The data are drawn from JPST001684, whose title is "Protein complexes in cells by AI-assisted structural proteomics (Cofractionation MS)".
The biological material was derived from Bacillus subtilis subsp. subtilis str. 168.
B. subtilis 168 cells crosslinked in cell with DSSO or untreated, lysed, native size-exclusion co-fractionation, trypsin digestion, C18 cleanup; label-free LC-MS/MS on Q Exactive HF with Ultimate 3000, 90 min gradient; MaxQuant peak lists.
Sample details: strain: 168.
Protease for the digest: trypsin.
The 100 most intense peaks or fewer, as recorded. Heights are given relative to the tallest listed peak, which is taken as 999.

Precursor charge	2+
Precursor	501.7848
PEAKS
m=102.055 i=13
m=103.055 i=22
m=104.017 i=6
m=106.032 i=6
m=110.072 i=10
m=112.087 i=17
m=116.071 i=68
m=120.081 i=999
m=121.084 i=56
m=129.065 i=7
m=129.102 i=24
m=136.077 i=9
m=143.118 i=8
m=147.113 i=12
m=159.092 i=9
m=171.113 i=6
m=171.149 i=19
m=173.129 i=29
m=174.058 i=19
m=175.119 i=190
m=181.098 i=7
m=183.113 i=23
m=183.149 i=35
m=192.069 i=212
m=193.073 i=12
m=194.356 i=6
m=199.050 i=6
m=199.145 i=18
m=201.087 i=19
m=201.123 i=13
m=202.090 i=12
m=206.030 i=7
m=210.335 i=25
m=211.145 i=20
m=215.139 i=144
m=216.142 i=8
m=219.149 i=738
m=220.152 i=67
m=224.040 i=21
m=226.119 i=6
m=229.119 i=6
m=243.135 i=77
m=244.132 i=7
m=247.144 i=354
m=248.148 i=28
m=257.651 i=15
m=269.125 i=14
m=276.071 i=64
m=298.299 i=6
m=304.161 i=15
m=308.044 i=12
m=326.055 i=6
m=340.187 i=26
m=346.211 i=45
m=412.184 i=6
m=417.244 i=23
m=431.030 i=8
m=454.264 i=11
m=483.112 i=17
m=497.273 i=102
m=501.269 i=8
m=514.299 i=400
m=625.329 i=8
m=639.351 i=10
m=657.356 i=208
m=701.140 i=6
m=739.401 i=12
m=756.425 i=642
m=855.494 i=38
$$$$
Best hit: FVVE[+14.0157]PLER
Confidence: strong
Molecular formula: C47H75N11O13 | Mass error: +0.5 ppm | Cleavages seen: 7 of 7 | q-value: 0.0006 | Species: Bacillus subtilis | Measured neutral mass: 1001.555 Da
Labelled peaks: imm. E at 102.055; imm. R-NH3 at 112.087; imm. F at 120.081; imm. F+i at 121.084; internal-VV-CO at 171.149; y(1) at 175.119; internal-PL-CO at 183.149; internal-VV at 199.145; internal-PL at 211.145; internal-VE[+14.0157]-CO at 215.139; internal-VE[+14.0157]-CO+i at 216.142; a(2) at 219.149; a(2)+i at 220.152; internal-VE[+14.0157] at 243.135; b(2) at 247.144; b(2)+i at 248.148; y(4)²⁺ at 257.651; y(2) at 304.161; internal-VE[+14.0157]P at 340.187; b(3) at 346.211; y(3) at 417.244; y(4)-NH3 at 497.273; y(4) at 514.299; y(5)-H2O at 639.351; y(5) at 657.356; y(6)-NH3 at 739.401; y(6) at 756.425; y(7) at 855.494